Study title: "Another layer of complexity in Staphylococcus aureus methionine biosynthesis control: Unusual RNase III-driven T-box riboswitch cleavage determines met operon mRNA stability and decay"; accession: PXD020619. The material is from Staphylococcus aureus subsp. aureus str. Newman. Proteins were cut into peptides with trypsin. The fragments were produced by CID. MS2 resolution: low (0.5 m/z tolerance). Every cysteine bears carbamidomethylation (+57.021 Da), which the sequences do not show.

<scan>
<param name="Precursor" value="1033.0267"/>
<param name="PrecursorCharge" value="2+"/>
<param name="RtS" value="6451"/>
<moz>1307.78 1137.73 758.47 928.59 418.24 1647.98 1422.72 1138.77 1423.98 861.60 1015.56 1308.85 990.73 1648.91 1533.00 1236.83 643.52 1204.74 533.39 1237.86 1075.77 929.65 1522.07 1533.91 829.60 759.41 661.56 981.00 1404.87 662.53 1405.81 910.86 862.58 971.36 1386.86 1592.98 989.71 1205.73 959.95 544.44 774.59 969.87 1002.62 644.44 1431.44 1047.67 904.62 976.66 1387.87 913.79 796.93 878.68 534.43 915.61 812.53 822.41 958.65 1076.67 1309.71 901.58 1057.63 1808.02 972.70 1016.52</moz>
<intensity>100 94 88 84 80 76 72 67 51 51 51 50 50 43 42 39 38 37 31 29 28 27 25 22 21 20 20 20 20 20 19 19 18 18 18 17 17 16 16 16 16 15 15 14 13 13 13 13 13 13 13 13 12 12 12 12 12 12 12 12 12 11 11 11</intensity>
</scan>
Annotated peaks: 418.24 [y4], 533.39 [y5], 661.56 [y6], 774.59 [y7], 861.60 [y8], 990.73 [y9], 1137.73 [y10], 1236.83 [y11], 1307.78 [y12], 1422.72 [y13], 1522.07 [y14], 1592.98 [y15], 1808.02 [y18], 904.62 [y18^2+], 544.44 [b6], 643.52 [b7], 758.47 [b8], 829.60 [b9], 928.59 [b10], 1075.77 [b11], 1204.74 [b12], 1404.87 [b14], 1533.00 [b15], 1647.98 [b16], 972.70 [y9-H2O], 812.53 [b9-NH3], 1057.63 [b11-H2O], 1386.86 [b14-H2O], 1047.67 [a11], 534.43 [y5 13C], 644.44 [b7 13C], 759.41 [b8 13C], 862.58 [y8 13C], 929.65 [b10 13C], 1076.67 [b11 13C], 1138.77 [y10 13C], 1205.73 [b12 13C], 1237.86 [y11 13C], 1308.85 [y12 13C], 1405.81 [b14 13C], 1533.91 [b15 13C], 1648.91 [b16 13C]
Assignment: KEAGSAVDAVFESIQN(deam)SLAK
Probability: 95%
Close rivals: none found
Chemical formula: C89H145N23O33 | Calculated mass: 2064.0375 Da | Precursor mass error: +0.6 ppm | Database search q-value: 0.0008 | From protein: DNA-binding protein HU (hup, Q99U17) | Protein's organism: Staphylococcus aureus | Measured neutral mass: 2064.039 Da